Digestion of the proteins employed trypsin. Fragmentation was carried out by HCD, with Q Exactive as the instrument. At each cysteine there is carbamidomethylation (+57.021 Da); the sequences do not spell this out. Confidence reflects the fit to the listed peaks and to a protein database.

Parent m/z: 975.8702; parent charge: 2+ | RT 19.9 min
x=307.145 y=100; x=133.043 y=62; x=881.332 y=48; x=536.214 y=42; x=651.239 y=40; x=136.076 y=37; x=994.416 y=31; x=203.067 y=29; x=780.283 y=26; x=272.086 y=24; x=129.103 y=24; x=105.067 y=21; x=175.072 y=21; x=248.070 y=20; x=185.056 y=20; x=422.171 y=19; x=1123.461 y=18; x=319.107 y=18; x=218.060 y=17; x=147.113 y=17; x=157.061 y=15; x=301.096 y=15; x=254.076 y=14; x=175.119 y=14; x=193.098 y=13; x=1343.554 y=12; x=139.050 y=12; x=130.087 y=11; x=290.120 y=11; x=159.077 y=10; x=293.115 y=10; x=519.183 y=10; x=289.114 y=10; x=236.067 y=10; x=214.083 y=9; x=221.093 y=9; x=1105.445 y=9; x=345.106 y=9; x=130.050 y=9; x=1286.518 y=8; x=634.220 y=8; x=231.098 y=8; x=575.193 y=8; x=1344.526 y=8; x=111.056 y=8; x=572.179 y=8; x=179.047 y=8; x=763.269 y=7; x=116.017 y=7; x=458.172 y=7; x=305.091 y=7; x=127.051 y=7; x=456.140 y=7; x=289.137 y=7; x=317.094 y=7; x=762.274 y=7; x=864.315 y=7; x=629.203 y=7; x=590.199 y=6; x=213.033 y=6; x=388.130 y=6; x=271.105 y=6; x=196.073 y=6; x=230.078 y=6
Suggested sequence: DSSCGTGYELTEDNDCK - 99%
Modified residues: only the fixed ones
Formula: C75H115N21O36S2
Monoisotopic mass: 1949.7255 Da
Error: +0.2 ppm
Cleavages seen: 12 of 16
Precursor neutral mass: 1949.726 Da
Fragment ions:
129.103 → y1-H2O
130.087 → y1-NH3
133.043 → imm(C(cam))
136.076 → imm(Y)
147.113 → y1
159.077 → int. GT
175.072 → a2
185.056 → b2-H2O
193.098 → int. GY-CO
203.067 → b2
218.060 → int. CG
221.093 → int. GY
230.078 → int. DN
231.098 → int. TE
248.070 → int. SC
272.086 → b3-H2O
290.120 → y2-NH3
293.115 → int. YE
301.096 → int. CGT-H2O
305.091 → int. SCG
307.145 → y2
319.107 → int. CGT
345.106 → int. DND
422.171 → y3
519.183 → y4-NH3
536.214 → y4
634.220 → y5-NH3
651.239 → y5
762.274 → y6-H2O
780.283 → y6
881.332 → y7
994.416 → y8
1105.445 → y9-H2O
1123.461 → y9
1286.518 → y10
1343.554 → y11